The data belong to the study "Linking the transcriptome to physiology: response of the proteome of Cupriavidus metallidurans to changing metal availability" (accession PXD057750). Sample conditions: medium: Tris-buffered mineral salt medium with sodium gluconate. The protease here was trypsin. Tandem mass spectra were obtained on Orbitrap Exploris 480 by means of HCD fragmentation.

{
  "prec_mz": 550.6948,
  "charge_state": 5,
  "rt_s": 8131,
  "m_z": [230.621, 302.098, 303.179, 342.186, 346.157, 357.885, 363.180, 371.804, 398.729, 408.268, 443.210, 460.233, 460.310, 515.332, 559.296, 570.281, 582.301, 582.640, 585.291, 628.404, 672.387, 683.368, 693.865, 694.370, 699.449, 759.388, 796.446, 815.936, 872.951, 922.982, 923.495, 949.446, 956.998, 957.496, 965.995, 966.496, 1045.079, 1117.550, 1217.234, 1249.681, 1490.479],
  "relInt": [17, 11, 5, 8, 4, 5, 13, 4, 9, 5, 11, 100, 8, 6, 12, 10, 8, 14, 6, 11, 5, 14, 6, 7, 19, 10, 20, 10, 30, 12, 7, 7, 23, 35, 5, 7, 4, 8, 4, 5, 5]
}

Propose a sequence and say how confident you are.
FREHILPDQIHMLNVSFLVPGMR, 0.99

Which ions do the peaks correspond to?
y4^2	230.621
b5^2	342.186
y3-NH3	346.157
y3	363.180
b6^2	398.729
y4-NH3	443.210
y4	460.233
y5	559.296
b4	570.281
b14^3	582.301
b14^3 13C	582.640
y6	672.387
b5	683.368
b11^2	693.865
b11^2 13C	694.370
b12^2	759.388
b6	796.446
b13^2	815.936
b14^2	872.951
b16-H2O^2	956.998
b16-NH3^2	957.496
b16^2	965.995
b16^2 13C	966.496
b10	1249.681

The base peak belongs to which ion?
Ion y4 is the peak at m/z 460.233: the last 4 residues (PGMR), charge 1+.

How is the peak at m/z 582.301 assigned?
Assignment for m/z 582.301: b14^3, i.e. the first 14 residues (FREHILPDQIHMLN), charge 3+.